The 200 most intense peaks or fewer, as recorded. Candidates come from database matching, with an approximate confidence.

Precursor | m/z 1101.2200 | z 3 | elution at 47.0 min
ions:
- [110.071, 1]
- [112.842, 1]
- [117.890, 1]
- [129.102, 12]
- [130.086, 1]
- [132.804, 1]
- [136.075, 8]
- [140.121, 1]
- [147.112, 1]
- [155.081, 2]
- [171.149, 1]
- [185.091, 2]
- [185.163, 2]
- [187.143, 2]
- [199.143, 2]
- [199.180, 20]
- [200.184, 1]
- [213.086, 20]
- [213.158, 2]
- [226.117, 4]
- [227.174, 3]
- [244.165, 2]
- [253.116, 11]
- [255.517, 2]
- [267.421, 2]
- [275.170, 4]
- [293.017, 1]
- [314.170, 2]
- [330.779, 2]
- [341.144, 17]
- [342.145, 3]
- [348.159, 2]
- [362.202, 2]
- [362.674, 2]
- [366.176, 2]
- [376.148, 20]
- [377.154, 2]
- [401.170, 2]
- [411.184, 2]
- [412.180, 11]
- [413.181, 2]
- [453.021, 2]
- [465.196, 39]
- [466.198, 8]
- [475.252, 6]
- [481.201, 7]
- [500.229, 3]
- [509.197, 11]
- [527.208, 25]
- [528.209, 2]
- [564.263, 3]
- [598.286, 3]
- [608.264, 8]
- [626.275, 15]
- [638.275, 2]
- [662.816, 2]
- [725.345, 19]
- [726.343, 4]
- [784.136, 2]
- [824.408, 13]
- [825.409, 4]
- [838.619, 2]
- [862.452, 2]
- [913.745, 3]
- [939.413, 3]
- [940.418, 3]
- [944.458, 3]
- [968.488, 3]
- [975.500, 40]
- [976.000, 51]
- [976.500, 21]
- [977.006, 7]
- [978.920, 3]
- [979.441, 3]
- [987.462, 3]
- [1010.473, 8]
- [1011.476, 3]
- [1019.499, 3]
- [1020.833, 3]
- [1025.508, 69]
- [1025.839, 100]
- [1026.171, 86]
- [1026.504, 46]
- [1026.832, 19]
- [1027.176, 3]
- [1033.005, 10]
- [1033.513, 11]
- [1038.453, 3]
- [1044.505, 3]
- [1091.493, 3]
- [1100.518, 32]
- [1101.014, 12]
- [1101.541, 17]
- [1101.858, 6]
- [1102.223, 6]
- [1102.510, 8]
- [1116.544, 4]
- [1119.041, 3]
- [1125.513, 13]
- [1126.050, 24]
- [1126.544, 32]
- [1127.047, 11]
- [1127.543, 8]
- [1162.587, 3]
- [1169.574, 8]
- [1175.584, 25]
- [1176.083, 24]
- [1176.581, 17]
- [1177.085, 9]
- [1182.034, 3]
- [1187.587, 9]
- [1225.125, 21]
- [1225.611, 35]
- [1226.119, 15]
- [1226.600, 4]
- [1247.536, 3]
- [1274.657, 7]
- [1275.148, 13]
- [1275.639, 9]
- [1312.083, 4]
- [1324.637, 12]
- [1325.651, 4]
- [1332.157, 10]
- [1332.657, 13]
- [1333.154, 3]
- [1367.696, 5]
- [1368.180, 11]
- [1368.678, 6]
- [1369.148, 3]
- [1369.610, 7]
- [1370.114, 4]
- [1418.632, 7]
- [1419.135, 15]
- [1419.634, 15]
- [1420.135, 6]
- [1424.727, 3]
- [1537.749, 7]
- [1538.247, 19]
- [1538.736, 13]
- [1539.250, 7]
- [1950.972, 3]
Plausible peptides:
1. IIPGADADVVVWDPEATKTISASTQVQGGDFN	60%
2. something else	40%
Annotated peaks:
m/z 509.20: y_5
m/z 1950.97: y_19
m/z 1225.61: y_23²⁺
m/z 1275.15: y_24²⁺
m/z 1368.18: y_26²⁺
m/z 1538.25: y_30²⁺
m/z 1025.84: y_30³⁺
m/z 227.17: b_2
m/z 377.15: y_3-H2O
m/z 1274.66: b_25-H2O²⁺
m/z 199.18: a_2
m/z 200.18: a_2 13C
m/z 1026.17: y_30³⁺ 13C
m/z 1026.50: y_30³⁺ 13C2
m/z 1026.83: y_30³⁺ 13C3
m/z 1226.12: y_23²⁺ 13C
m/z 1275.64: y_24²⁺ 13C
m/z 1368.68: y_26²⁺ 13C
m/z 1538.74: y_30²⁺ 13C
m/z 1539.25: y_30²⁺ 13C2

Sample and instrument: Taxonomy: Homo sapiens. Fragmentation: HCD.